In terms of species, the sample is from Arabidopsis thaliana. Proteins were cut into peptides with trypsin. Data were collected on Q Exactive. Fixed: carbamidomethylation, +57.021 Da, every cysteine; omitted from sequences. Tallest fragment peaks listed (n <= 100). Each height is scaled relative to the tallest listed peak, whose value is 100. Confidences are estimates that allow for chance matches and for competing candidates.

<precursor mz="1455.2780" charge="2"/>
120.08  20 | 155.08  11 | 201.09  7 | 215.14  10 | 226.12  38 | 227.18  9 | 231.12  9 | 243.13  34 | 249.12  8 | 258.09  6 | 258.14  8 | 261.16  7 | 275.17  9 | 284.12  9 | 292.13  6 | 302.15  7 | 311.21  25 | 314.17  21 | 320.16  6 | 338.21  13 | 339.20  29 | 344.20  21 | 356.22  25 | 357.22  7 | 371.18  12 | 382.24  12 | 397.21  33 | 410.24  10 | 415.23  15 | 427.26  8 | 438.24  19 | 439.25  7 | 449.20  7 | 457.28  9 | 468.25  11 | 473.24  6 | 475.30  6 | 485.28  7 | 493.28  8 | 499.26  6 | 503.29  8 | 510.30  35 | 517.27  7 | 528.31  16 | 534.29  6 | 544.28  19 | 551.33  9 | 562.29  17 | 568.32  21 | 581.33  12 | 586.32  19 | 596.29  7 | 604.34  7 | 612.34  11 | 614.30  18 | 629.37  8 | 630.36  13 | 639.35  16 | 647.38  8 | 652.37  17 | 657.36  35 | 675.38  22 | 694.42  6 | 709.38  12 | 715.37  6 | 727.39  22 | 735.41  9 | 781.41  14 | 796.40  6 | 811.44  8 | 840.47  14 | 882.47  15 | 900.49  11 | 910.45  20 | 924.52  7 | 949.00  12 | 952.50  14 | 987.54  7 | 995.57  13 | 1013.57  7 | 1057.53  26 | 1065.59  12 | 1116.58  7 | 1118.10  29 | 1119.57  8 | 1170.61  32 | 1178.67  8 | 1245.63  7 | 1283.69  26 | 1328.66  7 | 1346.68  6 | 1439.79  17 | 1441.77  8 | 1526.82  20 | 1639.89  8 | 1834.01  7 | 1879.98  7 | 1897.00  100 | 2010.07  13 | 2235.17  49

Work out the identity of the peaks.
275.17 y2 +QK, 438.24 y3 +Y, 551.33 y4 +L, 652.37 y5 +T, 781.41 y6 +E, 910.45 y7 +E, 1057.53 y8 +F, 1170.61 y9 +L, 1283.69 y10 +I, 1439.79 y12 +GV, 1526.82 y13 +S, 1639.89 y14 +L, 1897.00 y16 +PC, 949.00 y16 2+, 2010.07 y17 +L, 2235.17 y20 +PGA, 1118.10 y20 2+, 243.13 b2 +EL, 356.22 b3 +L, 503.29 b4 +F, 604.34 b5 +T, 675.38 b6 +A, 900.49 b9 +PGA, 1013.57 b10 +L, 258.14 y2-NH3, 534.29 y4-NH3, 1879.98 y16-NH3, 338.21 b3-H2O, 485.28 b4-H2O, 586.32 b5-H2O, 657.36 b6-H2O, 811.44 b8-H2O, 882.47 b9-H2O, 995.57 b10-H2O, 215.14 a2, 647.38 a6, 155.08 internal-PG, 226.12 internal-APG, 227.18 internal-LL, 231.12 internal-FT-H2O, 249.12 internal-FT, 258.09 internal-PC, 261.16 internal-LF, 292.13 internal-YQ, 302.15 internal-FTA-H2O, 320.16 internal-FTA, 339.20 internal-PGAL, 357.22 internal-LSGV, 371.18 internal-LPC, 596.29 internal-PGALPC, 614.30 internal-PCLSGV, 120.08 immonium F

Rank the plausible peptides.
ELLFTAPGALPCLSGVILFEETLYQK (prob. 99%)

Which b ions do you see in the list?
b2, b3, b4, b5, b6, b9 and b10.

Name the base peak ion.
m/z 1897.00 is due to y16, that is, the last 16 residues (PCLSGVILFEETLYQK), charge 1+.